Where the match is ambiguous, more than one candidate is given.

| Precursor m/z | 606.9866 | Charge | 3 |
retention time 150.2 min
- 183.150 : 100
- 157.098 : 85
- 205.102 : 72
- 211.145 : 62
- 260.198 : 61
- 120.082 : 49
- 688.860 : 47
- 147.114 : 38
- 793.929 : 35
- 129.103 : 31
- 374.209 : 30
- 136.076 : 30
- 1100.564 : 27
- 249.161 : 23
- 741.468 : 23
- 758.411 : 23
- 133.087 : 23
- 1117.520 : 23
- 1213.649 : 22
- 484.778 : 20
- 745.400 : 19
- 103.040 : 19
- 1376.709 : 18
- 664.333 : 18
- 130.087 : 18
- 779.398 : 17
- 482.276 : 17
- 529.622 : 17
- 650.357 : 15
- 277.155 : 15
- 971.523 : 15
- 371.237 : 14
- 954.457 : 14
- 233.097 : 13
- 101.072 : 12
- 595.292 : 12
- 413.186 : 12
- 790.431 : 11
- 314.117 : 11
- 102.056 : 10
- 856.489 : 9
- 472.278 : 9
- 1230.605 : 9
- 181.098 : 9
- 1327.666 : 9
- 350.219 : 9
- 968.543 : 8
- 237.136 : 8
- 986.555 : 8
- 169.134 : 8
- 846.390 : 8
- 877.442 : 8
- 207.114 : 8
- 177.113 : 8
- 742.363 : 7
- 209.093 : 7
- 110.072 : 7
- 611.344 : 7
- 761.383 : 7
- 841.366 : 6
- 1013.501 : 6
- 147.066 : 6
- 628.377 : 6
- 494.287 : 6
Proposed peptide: TMPLYLEDDIRPDIK (firm)
Chemical formula: C81H131N19O26S | Monoisotopic mass: 1817.9233 Da | Share of listed intensity explained: 44% | Precursor neutral mass: 1817.938 Da
Annotated peaks: a2 = 205.102, y2 = 260.198, y11++ = 688.860, y1 = 147.114, y13++ = 793.929, y1-H2O = 129.103, int(PLY) = 374.209, imm. Y = 136.076, y9 = 1100.564, y6 = 741.468, y10 = 1213.649, y12++ = 745.400, y11 = 1376.709, y1-NH3 = 130.087, int(DIRP) = 482.276, y13+++ = 529.622, y8 = 971.523, y6++ = 371.237, b2 = 233.097, imm. E = 102.056, y7 = 856.489, y4 = 472.278, y5 = 628.377

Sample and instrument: The material is from Homo sapiens. The sample: method: Q Exactive, LC-MS/MS. Ions fragmented via HCD.